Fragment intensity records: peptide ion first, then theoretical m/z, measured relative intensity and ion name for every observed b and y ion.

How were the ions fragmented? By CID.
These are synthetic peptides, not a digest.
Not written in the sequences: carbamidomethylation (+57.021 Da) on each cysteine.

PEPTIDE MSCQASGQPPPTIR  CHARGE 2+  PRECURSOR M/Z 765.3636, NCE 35
486.303[2] y4,
507.169[1] b4,
578.206[3] b5,
583.356[7] y5,
656.327[4] y12++,
665.238[2] b6,
680.409[100] y6,
722.260[2] b7,
808.468[3] y7,
850.318[46] b8,
865.489[6] y8,
947.371[4] b9,
952.521[8] y9,
1023.558[3] y10,
1151.617[1] y11,
1242.524[1] b12,
1355.608[3] b13

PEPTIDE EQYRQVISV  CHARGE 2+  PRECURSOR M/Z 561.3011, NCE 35
205.118[73] y2,
258.108[3] b2,
318.202[19] y3,
402.704[10] b6++,
417.271[3] y4,
459.246[38] b7++,
502.762[64] b8++,
545.329[4] y5,
577.273[2] b4,
701.430[4] y6,
705.331[3] b5,
804.400[28] b6,
864.494[7] y7,
917.484[100] b7,
1004.516[1] b8

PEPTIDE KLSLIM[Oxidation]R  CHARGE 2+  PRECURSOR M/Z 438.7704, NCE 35
175.119[8] y1,
242.186[11] b2,
322.154[5] y2,
329.218[3] b3,
374.723[3] y6++,
548.323[10] y4,
555.386[3] b5,
635.354[100] y5,
702.422[3] b6,
748.439[68] y6

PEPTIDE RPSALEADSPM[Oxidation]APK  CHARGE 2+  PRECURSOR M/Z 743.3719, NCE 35
244.166[11] y2,
315.203[4] y3,
559.291[7] y5,
586.274[4] b11++,
646.323[68] y6,
654.357[7] b6,
725.394[29] b7,
832.387[4] y8,
840.421[100] b8,
927.453[11] b9,
1171.541[4] b11,
1232.583[7] y12,
1242.578[25] b12

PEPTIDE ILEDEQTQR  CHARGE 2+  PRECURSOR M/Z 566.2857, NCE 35
175.119[3] y1,
227.175[29] b2,
303.178[8] y2,
356.218[11] b3,
404.225[18] y3,
453.202[14] y7++,
471.245[12] b4,
509.744[21] y8++,
532.284[17] y4,
600.288[6] b5,
661.326[18] y5,
728.346[8] b6,
776.353[44] y6,
829.394[3] b7,
905.396[100] y7,
957.452[3] b8,
1018.480[6] y8

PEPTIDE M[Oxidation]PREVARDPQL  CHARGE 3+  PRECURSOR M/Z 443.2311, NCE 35
132.102[4] y1,
315.157[7] b5++,
350.676[3] b6++,
357.213[8] y3,
399.727[41] y7++,
401.197[2] b3,
428.727[6] b7++,
486.240[25] b8++,
530.239[1] b4,
534.766[11] b9++,
590.825[2] y10++,
598.796[100] b10++,
629.308[1] b5,
699.378[2] y6

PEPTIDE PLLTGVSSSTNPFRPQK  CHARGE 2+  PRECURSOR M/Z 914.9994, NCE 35
324.228[7] b3,
372.224[29] y3,
425.276[7] b4,
482.297[10] b5,
528.325[16] y4,
537.788[3] y9++,
581.366[18] b6,
624.820[3] y11++,
668.398[9] b7,
674.354[4] y12++,
675.394[6] y5,
702.865[11] y13++,
729.391[12] b14++,
753.389[41] y14++,
755.430[10] b8,
772.446[85] y6,
777.917[7] b15++,
809.931[63] y15++,
841.947[15] b16++,
842.462[28] b9,
866.473[14] y16++,
886.489[43] y7,
943.509[3] b10,
987.537[20] y8,
1057.552[25] b11,
1074.569[28] y9,
1154.605[5] b12,
1161.601[35] y10,
1248.633[100] y11,
1301.674[5] b13,
1347.702[12] y12,
1404.723[26] y13,
1457.775[76] b14,
1505.771[19] y14,
1554.828[1] b15,
1618.855[4] y15,
1682.886[3] b16